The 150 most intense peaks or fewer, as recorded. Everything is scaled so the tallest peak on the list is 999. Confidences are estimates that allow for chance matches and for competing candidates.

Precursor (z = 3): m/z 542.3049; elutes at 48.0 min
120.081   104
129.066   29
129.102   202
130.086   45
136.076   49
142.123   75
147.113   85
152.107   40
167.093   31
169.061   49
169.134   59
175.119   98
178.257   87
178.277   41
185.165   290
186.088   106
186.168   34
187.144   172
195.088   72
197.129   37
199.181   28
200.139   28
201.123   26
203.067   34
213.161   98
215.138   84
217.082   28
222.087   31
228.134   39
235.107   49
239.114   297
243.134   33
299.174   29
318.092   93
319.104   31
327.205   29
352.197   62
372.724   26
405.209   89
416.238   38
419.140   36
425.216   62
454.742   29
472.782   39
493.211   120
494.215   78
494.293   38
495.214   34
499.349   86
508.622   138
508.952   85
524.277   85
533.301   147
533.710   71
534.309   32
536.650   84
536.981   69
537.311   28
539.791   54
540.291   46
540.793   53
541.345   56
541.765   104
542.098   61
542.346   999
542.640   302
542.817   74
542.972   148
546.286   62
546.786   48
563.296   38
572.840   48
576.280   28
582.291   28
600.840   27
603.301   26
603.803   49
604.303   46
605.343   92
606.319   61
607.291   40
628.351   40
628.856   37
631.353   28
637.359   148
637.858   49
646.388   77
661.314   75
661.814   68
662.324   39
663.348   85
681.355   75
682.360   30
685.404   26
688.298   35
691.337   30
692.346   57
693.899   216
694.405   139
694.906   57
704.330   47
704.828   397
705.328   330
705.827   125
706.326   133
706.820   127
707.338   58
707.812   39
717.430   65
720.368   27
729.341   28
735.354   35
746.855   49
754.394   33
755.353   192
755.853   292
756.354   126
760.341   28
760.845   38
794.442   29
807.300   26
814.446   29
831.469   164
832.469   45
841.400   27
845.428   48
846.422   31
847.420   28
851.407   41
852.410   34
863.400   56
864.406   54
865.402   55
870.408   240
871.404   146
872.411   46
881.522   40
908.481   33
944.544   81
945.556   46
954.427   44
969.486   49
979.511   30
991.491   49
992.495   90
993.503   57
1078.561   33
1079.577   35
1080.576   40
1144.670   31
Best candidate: THIETVINALKTER
Chance of being right: 99%
Mods: none
Formula: C70H121N21O23
Calculated mass: 1623.8944 Da
Intensity explained: 22%
Neutral mass: 1623.893 Da
Fragment annotation:
* 175.119 = y1
* 239.114 = b2
* 299.174 = int. INA
* 327.205 = int. VIN
* 352.197 = b3
* 405.209 = y3
* 416.238 = y7^2
* 454.742 = b8^2
* 472.782 = y8^2
* 508.622 = y13^3
* 508.952 = y13^3 13C
* 533.301 = y4
* 534.309 = y4 13C
* 572.840 = y10^2
* 582.291 = b5
* 628.351 = y11-H2O^2
* 628.856 = y11-H2O^2 13C
* 637.359 = y11^2
* 637.858 = y11^2 13C
* 646.388 = y5
* 663.348 = b6-H2O
* 681.355 = b6
* 682.360 = b6 13C
* 693.899 = y12^2
* 694.405 = y12^2 13C
* 694.906 = y12^2 13C2
* 717.430 = y6
* 794.442 = b7
* 814.446 = y7-NH3
* 831.469 = y7
* 832.469 = y7 13C
* 908.481 = b8
* 944.544 = y8
* 979.511 = b9
* 1144.670 = y10

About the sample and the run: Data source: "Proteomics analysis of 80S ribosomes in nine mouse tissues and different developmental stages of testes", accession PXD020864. Sample origin: Mus musculus. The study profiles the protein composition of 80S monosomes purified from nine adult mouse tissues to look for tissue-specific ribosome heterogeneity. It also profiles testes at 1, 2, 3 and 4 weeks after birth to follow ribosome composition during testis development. Experimental condition: material: kidney; time: adult; extract: 80S ribosome (monosome) proteins. The digest was prepared with trypsin. Run on Orbitrap Fusion Lumos, fragmented with HCD.